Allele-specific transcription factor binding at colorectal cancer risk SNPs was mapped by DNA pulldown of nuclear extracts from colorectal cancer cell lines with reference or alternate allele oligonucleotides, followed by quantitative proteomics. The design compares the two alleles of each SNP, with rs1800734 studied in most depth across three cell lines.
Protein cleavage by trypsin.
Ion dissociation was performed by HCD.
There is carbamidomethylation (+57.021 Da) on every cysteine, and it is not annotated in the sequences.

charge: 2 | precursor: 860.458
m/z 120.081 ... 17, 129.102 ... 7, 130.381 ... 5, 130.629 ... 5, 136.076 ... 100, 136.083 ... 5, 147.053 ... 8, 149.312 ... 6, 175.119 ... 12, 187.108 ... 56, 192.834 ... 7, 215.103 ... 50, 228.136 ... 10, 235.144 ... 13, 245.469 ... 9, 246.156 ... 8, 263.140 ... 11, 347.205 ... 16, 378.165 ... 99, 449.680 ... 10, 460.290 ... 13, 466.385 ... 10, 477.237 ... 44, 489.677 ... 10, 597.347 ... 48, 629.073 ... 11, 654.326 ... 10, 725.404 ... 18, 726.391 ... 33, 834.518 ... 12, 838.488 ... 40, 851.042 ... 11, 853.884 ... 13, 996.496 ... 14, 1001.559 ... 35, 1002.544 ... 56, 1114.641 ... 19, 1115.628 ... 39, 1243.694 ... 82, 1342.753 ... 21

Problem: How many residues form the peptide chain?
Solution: The peptide is 14 residues long.

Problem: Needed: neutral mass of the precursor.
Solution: 1718.901 Da; that is (m/z − 1.00728) times 2.

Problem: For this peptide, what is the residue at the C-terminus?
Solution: That is arginine (R).

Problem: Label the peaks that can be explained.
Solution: Imm-Y at 136.076, y1+ at 175.119, a2+ at 187.108, b2+ at 215.103, internal VY-CO at 235.144, y2+ at 246.156, internal VY at 263.140, y3+ at 347.205, b3+ at 378.165, y4+ at 460.290, b4+ at 477.237, y5+ at 597.347, y6+ at 725.404, y7+ at 838.488, y8+ at 1001.559, y9+ at 1114.641, y10+ at 1243.694, y11+ at 1342.753

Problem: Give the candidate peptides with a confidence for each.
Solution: DVYVQ(deam)LYLQHLTAR
Estimated confidence: 0.98
Could also be: none close

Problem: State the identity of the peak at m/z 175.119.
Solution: The ion at m/z 175.119 is y1+, corresponding to the last residue (R), charge 1+.

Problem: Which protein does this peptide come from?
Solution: Lamina-associated polypeptide 2, isoform alpha (TMPO, P42166), residues 35 to 48.

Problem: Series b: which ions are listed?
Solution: b2, b3 and b4.

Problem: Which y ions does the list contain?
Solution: y1, y2, y3, y4, y5, y6, y7, y8, y9, y10 and y11.